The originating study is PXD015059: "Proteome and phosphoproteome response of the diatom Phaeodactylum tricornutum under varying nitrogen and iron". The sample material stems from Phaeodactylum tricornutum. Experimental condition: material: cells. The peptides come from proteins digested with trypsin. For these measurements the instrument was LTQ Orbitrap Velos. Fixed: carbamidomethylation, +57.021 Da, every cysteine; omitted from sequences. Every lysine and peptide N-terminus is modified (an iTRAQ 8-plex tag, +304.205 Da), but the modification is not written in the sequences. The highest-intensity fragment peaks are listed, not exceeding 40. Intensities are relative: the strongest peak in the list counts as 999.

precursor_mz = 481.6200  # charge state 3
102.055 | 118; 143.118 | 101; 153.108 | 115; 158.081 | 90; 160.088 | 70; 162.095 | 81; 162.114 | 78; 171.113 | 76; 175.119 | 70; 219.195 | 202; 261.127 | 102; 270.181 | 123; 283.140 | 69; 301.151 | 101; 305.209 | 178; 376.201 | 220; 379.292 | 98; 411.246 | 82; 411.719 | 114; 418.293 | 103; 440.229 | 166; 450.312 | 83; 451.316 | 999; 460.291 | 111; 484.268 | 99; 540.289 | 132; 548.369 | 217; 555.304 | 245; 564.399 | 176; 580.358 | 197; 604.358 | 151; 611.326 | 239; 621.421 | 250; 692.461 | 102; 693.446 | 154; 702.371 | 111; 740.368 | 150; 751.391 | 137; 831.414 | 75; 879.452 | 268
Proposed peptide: LADM[Oxidation]AGIK (near certain, 99%)
Molecular formula: C49[13C]14H111N15[15N]2O18S | Calculated monoisotopic mass: 1441.8424 Da | Precursor error: -2.9 ppm | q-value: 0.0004 | Source protein: Aminotransferase (PHATRDRAFT_45701, B7FYK5) | Protein's organism: Phaeodactylum tricornutum | Precursor neutral mass: 1441.838 Da
Peak assignments: tag ion at 305.209; b1 at 418.293; y1 at 451.316; y2 at 564.399; b3 at 604.358; y3 at 621.421; y4 at 692.461; b4 at 751.391; b6 at 879.452